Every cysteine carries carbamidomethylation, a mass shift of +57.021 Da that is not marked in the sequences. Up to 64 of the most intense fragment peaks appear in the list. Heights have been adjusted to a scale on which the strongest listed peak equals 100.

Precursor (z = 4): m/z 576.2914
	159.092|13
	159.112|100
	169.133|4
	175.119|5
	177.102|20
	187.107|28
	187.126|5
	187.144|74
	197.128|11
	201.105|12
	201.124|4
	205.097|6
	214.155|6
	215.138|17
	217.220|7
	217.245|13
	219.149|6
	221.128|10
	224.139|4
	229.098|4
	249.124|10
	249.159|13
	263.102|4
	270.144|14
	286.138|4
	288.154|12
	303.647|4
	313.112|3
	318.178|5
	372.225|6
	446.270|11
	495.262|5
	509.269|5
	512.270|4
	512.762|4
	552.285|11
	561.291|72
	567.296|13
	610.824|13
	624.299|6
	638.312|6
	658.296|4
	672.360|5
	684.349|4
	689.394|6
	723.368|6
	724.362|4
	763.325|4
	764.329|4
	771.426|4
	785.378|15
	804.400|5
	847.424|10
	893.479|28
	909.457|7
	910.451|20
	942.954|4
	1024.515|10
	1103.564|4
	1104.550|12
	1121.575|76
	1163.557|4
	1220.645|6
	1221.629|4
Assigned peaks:
mz,ion
159.112,a2
1121.575,y10
187.144,int. TI-CO
561.291,y5
893.479,y8
187.107,b2
177.102,int. GF-CO
215.138,int. TI
270.144,b3-H2O
610.824,y11++
288.154,b3
201.105,int. PM-CO
1104.550,y10-NH3
552.285,y10-H2O++
197.128,int. VP
446.270,y4
221.128,int. TF-CO
1024.515,y9
249.124,int. TF
1220.645,y11
689.394,y6
205.097,int. GF
372.225,int. KDK
672.360,y6-NH3
318.178,y3
1163.557,b11-H2O
201.124,int. VT
942.954,y17-NH3++
1103.564,y10-H2O
512.762,y9++
684.349,y12++
169.133,int. VP-CO
229.098,int. PM
263.102,int. FD
Proposed sequence: SVTIGFDNTFVPMGFKDKNGK
Probability correct: 99%
Modifications: none; Chemical formula: C104H160N26O31S; Mass error: -4.3 ppm; Precursor neutral mass: 2301.136 Da

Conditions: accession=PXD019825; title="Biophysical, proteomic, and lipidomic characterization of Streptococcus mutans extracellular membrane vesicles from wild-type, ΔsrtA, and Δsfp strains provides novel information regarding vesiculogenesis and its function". In terms of species, the sample is from Streptococcus mutans serotype C. Recorded for this sample: material: cytoplasmic membrane; medium: Terleckyj defined medium; genotype: sfp deletion. Digest: trypsin. Instrument | Q Exactive HF.